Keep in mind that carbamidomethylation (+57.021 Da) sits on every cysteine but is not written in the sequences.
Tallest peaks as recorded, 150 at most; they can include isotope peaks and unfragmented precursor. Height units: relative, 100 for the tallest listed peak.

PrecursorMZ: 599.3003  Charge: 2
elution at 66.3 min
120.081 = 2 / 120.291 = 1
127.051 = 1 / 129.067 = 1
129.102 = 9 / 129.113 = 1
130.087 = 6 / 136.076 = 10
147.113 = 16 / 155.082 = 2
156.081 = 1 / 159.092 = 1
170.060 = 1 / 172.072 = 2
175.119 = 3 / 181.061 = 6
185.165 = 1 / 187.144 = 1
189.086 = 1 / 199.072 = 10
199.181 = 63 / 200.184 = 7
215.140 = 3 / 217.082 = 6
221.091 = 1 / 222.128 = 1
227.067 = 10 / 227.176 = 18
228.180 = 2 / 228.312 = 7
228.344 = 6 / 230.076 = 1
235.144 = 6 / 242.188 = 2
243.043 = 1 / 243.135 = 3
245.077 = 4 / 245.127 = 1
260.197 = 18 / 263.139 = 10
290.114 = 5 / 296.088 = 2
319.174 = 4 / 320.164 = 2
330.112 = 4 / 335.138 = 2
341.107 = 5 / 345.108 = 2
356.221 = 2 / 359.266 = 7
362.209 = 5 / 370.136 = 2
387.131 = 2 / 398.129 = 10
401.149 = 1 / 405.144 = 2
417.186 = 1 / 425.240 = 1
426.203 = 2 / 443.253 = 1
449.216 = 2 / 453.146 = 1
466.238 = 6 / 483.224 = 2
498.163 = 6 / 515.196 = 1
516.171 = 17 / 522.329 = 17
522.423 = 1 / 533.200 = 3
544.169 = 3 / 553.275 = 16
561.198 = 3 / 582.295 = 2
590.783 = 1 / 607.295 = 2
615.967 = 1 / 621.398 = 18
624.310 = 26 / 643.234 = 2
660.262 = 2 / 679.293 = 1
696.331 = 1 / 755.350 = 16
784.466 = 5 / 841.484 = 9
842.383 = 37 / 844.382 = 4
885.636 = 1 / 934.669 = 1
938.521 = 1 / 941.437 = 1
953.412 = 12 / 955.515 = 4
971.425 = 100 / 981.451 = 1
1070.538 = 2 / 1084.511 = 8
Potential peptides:
1. LIESMASFGSR (very strong, 99%)
Modifications: none
Formula: C51H84N14O17S
Precursor mass error: +0.1 ppm
Intensity explained: 55%
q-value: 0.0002
Observed mass: 1196.586 Da
Order not fixed by the main ion series: G9-S10
Assignments: 120.081 [Imm-F] | 129.113 [Imm-R] | 175.119 [y1] | 189.086 [int(ES-CO)] | 199.072 [int(ES-H2O)] | 199.181 [a2] | 200.184 [a2 isotope] | 215.140 [int(IE-CO)] | 217.082 [int(ES)] | 227.176 [b2] | 228.180 [b2 isotope] | 243.135 [int(IE)] | 245.127 [y2-NH3] | 319.174 [y3] | 356.221 [b3] | 425.240 [b4-H2O] | 443.253 [b4] | 449.216 [y4-NH3] | 466.238 [y4] | 553.275 [y5] | 590.783 [p-NH3^2+] | 624.310 [y6] | 755.350 [y7] | 842.383 [y8] | 953.412 [y9-H2O] | 971.425 [y9] | 1084.511 [y10]

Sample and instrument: The biological material was derived from Kingella kingae PYKK081. Sample conditions: strain: KK03; genotype: wild type; material: purified type IV pili; medium: chocolate agar. Enzyme: trypsin. The experiment used Orbitrap Exploris 480 as its mass spectrometer.